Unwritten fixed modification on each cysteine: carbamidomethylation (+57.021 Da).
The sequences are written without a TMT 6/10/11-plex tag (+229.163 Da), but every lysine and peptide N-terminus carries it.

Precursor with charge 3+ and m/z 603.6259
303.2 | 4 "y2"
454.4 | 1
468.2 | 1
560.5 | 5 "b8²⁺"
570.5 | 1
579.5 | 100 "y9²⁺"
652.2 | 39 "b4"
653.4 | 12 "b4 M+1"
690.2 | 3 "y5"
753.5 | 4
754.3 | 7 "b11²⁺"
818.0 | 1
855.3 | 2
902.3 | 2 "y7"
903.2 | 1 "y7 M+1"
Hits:
- SYGDVRPDEEEQR, 0.90
Modifications: only the fixed ones
Bonds covered: 4 of 12
From protein: Ribonuclease TUDOR 1 (PAPYR_394, A0ABQ8UVL2)
Residues: 894-906
Neutral mass: 1807.856 Da
Specificity: one end was not made by the enzyme
Order not fixed by the main ion series: S1-D4, V5-R6, P7-D8, Q12-R13

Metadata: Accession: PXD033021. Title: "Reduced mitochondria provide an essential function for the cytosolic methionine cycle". Taxonomy: Paratrimastix pyriformis. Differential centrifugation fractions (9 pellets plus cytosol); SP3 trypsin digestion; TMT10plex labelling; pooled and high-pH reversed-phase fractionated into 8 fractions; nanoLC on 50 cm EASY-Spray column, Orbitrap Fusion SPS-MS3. Conditions of this sample: material: cells; tmt channels: differential centrifugation subcellular fractions (LOPIT). Protease: trypsin. The instrument in this experiment was Orbitrap Fusion; ions were fragmented by CID. Fragment tolerance: 0.5 m/z.